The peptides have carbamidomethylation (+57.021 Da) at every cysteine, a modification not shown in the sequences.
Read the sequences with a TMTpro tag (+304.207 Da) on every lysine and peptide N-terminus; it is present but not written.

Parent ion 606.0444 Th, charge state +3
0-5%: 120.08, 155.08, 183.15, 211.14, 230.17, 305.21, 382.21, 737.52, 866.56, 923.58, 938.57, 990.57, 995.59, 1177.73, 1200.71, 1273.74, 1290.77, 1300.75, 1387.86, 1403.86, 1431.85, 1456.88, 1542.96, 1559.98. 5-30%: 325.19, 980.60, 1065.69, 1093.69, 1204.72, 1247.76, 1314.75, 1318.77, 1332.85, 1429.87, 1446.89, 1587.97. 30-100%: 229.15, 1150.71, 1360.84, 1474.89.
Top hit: KEGGLGPLNIPL (confidence 0.99)
Mods: only the fixed ones
Chemical formula: C71[13C]14H144N16[15N]4O22
Theoretical neutral mass: 1815.1115 Da
Bond coverage: 10 of 11
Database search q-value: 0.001
Measured neutral mass: 1815.111 Da
Order taken from the database: P11-L12
What each peak is: int. GP (155.08) | y2-H2O (211.14) | y2 (229.15) | tag ion (305.21) | int. PLN (325.19) | int. GPLN (382.21) | b1 (737.52) | b2 (866.56) | b3 (923.58) | b4 (980.60) | a5 (1065.69) | b5 (1093.69) | b6 (1150.71) | b7 (1247.76) | a8 (1332.85) | b8 (1360.84) | a9 (1446.89) | b9-H2O (1456.88) | b9 (1474.89) | a10 (1559.98) | b10 (1587.97)

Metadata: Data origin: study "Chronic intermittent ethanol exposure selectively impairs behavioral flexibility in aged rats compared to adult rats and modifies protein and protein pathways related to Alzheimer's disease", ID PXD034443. Biological source: Rattus norvegicus. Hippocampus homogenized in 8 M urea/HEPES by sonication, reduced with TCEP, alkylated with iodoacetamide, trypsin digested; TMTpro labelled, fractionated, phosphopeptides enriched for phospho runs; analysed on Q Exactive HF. Sample conditions: material: hippocampus; time: young adult (8 weeks old at start); tmt mix: ethanol gavage and water gavage rats; fraction: 12. The digesting enzyme was trypsin. Measured on Q Exactive HF.